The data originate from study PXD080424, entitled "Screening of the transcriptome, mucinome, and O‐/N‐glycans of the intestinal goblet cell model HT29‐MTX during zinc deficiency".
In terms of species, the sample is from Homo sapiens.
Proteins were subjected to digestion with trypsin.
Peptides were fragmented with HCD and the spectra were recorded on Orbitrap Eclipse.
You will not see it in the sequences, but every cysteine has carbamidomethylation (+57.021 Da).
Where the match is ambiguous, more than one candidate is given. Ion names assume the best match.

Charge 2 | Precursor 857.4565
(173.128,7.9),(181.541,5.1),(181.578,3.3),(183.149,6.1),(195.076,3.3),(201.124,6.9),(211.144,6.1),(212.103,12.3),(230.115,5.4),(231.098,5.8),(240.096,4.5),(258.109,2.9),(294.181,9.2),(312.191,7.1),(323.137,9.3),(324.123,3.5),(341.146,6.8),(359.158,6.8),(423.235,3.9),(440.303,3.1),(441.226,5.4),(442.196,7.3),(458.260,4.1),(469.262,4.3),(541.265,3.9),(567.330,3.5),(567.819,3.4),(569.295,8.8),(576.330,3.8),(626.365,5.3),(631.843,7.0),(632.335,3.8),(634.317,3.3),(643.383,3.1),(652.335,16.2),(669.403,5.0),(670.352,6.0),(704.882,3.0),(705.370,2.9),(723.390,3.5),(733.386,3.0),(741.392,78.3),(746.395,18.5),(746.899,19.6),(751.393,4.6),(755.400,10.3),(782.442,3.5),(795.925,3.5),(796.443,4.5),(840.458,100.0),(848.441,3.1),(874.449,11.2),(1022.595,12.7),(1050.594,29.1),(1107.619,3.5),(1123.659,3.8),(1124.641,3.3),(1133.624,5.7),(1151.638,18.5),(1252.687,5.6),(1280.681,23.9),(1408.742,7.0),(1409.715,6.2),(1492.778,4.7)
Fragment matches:
- internal TV-CO, 173.128
- internal PL-CO, 183.149
- internal TV, 201.124
- internal PL, 211.144
- internal QT-H2O, 212.103
- internal QT, 230.115
- internal TE, 231.098
- internal EQ-H2O, 240.096
- internal EQ, 258.109
- internal PLT-H2O, 294.181
- internal PLT, 312.191
- internal TEQ-H2O, 341.146
- internal TEQ, 359.158
- b4, 440.303
- b9²⁺, 469.262
- b11-H2O²⁺, 567.330
- b11-NH3²⁺, 567.819
- internal PLTEQ, 569.295
- b11²⁺, 576.330
- b6, 626.365
- b12-H2O²⁺, 631.843
- b12-NH3²⁺, 632.335
- b13²⁺, 704.882
- b7-H2O, 723.390
- b7, 741.392
- b14-H2O²⁺, 746.395
- b14-NH3²⁺, 746.899
- b14²⁺, 755.400
- b15-H2O²⁺, 795.925
- b8, 840.458
- parent-H2O²⁺, 848.441
- y8, 874.449
- a10, 1022.595
- b10, 1050.594
- b11-H2O, 1133.624
- b11, 1151.638
- a12, 1252.687
- b12, 1280.681
- b13, 1408.742
- b14-NH3, 1492.778
Peptide: VALRGEDVPLTEQTVS (confident)
Modifications: none | Chemical formula: C73H124N20O27 | Calculated monoisotopic mass: 1712.8945 Da | Explained intensity: 81% | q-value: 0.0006 | Protein: Coatomer subunit zeta-1 (COPZ1, P61923) | Measured neutral mass: 1712.898 Da | Specificity: one end was not made by the enzyme | Residues whose order the peaks leave open: V1-R4, G5-E6, V15-S16